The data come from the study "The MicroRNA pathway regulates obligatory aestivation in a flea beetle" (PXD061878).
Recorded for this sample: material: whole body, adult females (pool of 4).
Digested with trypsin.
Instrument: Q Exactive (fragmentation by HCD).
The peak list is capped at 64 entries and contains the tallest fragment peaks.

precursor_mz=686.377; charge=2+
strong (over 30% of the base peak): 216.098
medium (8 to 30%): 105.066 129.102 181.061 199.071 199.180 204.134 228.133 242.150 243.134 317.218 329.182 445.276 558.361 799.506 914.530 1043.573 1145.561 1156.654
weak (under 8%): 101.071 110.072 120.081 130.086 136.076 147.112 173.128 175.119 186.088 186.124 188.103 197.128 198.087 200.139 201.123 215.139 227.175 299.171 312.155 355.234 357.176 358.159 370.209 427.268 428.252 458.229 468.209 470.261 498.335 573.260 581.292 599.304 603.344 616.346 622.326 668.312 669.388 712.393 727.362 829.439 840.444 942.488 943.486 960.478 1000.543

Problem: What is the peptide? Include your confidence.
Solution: SQIEDLQLQLGK
Confidence in the match: near certain, 99%

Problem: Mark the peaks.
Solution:
  216.098 b(2)
  1043.573 y(9)
  1156.654 y(10)
  914.530 y(8)
  204.134 y(2)
  558.361 y(5)
  242.150 internal QI
  329.182 b(3)
  445.276 y(4)
  317.218 y(3)
  129.102 y(1)-H2O
  199.071 b(2)-NH3
  243.134 internal IE
  799.506 y(7)
  147.112 y(1)
  215.139 internal IE-CO
  358.159 internal IED
  428.252 y(4)-NH3
  101.071 imm Q
  299.171 internal QLG
  188.103 a(2)
  130.086 y(1)-NH3
  357.176 internal DLQ
  198.087 b(2)-H2O
  669.388 y(6)-NH3
  370.209 internal QLQ
  355.234 internal LQL
  186.124 y(2)-H2O
  470.261 internal DLQL
  427.268 y(4)-H2O
  458.229 b(4)
  312.155 b(3)-NH3

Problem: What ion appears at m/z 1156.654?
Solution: The annotation at m/z 1156.654 is y(10), which stands for the last 10 residues (IEDLQLQLGK), charge 1+.

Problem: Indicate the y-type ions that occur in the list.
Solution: y1, y2, y3, y4, y5, y7, y8, y9 and y10.

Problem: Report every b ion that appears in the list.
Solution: b2, b3 and b4.

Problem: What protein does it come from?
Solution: Myosin heavy chain, non-muscle (PSYICH_LOCUS2261, A0A9P0CKH4), residues 1085 to 1096.